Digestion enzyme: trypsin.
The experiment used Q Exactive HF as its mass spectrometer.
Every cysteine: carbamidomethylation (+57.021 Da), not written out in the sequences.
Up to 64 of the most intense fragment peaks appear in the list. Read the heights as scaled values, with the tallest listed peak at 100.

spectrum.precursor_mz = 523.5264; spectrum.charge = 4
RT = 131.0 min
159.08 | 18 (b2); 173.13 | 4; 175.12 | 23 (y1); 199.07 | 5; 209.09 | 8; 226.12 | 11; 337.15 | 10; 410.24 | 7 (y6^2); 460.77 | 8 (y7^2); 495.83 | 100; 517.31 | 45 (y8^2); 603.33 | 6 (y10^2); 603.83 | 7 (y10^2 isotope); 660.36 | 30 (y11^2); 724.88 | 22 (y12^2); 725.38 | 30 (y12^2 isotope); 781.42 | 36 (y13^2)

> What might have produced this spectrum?
SAENKLENGDITVREFIR - firm